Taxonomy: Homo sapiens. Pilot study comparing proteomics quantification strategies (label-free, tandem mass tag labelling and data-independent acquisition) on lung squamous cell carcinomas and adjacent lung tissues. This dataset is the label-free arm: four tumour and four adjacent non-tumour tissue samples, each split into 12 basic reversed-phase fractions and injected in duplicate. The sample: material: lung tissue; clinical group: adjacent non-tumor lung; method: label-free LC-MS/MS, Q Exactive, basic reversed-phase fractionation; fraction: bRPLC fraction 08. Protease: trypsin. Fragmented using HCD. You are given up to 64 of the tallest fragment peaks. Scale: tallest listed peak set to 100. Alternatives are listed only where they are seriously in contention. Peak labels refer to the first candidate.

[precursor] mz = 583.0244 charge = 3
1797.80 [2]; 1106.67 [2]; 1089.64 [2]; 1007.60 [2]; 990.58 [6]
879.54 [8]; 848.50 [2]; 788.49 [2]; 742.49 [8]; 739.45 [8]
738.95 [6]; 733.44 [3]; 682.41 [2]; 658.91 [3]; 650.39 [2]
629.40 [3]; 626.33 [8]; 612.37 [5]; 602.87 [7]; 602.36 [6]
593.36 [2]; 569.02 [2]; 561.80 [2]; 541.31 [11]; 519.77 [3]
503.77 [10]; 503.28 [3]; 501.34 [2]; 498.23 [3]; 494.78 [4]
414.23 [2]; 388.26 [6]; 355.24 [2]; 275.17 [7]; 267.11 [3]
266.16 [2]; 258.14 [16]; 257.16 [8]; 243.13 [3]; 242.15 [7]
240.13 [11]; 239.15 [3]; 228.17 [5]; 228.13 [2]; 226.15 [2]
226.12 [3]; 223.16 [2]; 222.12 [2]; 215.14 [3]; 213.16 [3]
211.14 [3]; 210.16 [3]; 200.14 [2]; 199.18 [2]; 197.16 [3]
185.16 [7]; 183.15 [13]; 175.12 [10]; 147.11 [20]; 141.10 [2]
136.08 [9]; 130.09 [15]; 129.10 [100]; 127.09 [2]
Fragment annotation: y1-H2O (129.10); y1 (147.11); y2-NH3 (258.14); y1-NH3 (130.09); y12^2+i (739.45); y6 (742.49); y7 (879.54); y2-H2O (257.16); y2 (275.17); y12^2 (738.95); y3 (388.26); y8-NH3 (990.58); y5-NH3 (612.37); b8-NH3^2 (494.78); y5 (629.40); y9 (1106.67); y8 (1007.60); y11^2 (682.41); IQL internal (355.24); y13^2 (788.49); y9-NH3 (1089.64); y4 (501.34); b2-H2O^2 (127.09)
Likeliest peptide: [+43.0058]-KVIEKVQHIQLLQK, probability 98%
Modifications: carbamylation on the N-terminus
Precursor mass error: -0.1 ppm
Share of listed intensity explained: 58%
Backbone bonds with an ion: 12 of 13
From protein: Fibrinogen alpha chain (FGA, P02671)
Protein positions: 144-157